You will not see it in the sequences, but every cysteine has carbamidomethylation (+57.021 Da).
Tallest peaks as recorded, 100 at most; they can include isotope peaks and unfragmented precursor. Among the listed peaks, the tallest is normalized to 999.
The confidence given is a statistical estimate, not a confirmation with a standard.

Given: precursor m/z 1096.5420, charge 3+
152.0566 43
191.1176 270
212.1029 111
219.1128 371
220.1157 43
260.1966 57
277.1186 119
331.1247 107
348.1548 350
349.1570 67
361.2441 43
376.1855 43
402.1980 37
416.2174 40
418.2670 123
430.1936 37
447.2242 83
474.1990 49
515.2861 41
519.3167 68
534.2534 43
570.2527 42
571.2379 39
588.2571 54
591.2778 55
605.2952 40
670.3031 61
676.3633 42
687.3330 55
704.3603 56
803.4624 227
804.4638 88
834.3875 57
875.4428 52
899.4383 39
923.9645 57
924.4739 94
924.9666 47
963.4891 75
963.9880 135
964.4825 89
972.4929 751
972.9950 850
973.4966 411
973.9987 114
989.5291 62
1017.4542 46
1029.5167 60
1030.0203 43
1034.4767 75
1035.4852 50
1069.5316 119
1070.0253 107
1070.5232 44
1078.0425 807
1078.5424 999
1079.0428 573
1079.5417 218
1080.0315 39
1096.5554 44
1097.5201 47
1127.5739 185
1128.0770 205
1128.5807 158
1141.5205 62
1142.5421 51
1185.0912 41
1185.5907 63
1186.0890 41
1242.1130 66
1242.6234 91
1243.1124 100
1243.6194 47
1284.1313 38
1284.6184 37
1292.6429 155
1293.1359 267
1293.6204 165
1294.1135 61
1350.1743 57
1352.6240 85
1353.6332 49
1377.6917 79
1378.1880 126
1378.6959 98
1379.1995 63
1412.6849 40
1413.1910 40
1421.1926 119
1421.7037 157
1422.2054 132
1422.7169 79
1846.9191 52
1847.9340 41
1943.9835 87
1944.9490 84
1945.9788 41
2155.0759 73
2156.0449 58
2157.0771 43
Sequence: AFEVSGLTNDVPNPPGGEFVRDADGNLTGTIK
Chance of being right: 99%
Chemical formula: C143H223N39O50; Monoisotopic mass: 3286.6106 Da; Mass error: -2.0 ppm; Cleavages seen: 20 of 31; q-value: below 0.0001; Taxon: Ruegeria pomeroyi; Precursor neutral mass: 3286.604 Da; Residues the ladder does not order: A1-F2, G16-D22, A23-D24, G25-L27, I31-K32
Matched peaks: 191.1176 [a2]; 212.1029 [int. PN]; 219.1128 [b2]; 220.1157 [b2 iso1]; 260.1966 [y2]; 277.1186 [int. FE]; 331.1247 [int. TND]; 348.1548 [b3]; 349.1570 [b3 iso1]; 361.2441 [y3]; 376.1855 [int. FEV]; 418.2670 [y4]; 430.1936 [int. TNDV]; 447.2242 [b4]; 519.3167 [y5]; 534.2534 [b5]; 591.2778 [b6]; 676.3633 [a7]; 704.3603 [b7]; 803.4624 [y8]; 804.4638 [y8 iso1]; 875.4428 [y17^2]; 923.9645 [y18^2]; 924.4739 [y18^2 iso1]; 963.4891 [y19-H2O^2]; 963.9880 [y19-NH3^2]; 964.4825 [y19-NH3^2 iso1]; 972.4929 [y19^2]; 972.9950 [y19^2 iso1]; 973.4966 [y19^2 iso2]; 973.9987 [y19^2 iso3]; 989.5291 [y10]; 1017.4542 [b10-NH3]; 1029.5167 [y20^2]; 1030.0203 [y20^2 iso1]; 1034.4767 [b10]; 1035.4852 [b10 iso1]; 1069.5316 [y21-NH3^2]; 1070.0253 [y21-NH3^2 iso1]; 1070.5232 [y21-NH3^2 iso2]; 1078.0425 [y21^2]; 1078.5424 [y21^2 iso1]; 1079.0428 [y21^2 iso2]; 1079.5417 [y21^2 iso3]; 1127.5739 [y22^2]; 1128.0770 [y22^2 iso1]; 1128.5807 [y22^2 iso2]; 1185.0912 [y23^2]; 1185.5907 [y23^2 iso1]; 1186.0890 [y23^2 iso2]; 1242.1130 [y24^2]; 1242.6234 [y24^2 iso1]; 1284.1313 [y25-NH3^2]; 1292.6429 [y25^2]; 1293.1359 [y25^2 iso1]; 1377.6917 [y27^2]; 1378.1880 [y27^2 iso1]; 1378.6959 [y27^2 iso2]; 1379.1995 [y27^2 iso3]; 1412.6849 [y28-NH3^2]; 1413.1910 [y28-NH3^2 iso1]; 1421.1926 [y28^2]; 1421.7037 [y28^2 iso1]; 1422.2054 [y28^2 iso2]; 1422.7169 [y28^2 iso3]; 1846.9191 [y18]; 1847.9340 [y18 iso1]; 1943.9835 [y19]; 2155.0759 [y21]

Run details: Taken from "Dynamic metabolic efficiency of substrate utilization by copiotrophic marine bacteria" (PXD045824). The study's record names Alteromonas macleodii and Ruegeria pomeroyi DSS-3. The sample: strain: DSS-3; material: cells; medium: glucose + acetate. Protein digestion was performed with trypsin. The mass spectrometer used for acquisition was Orbitrap Fusion.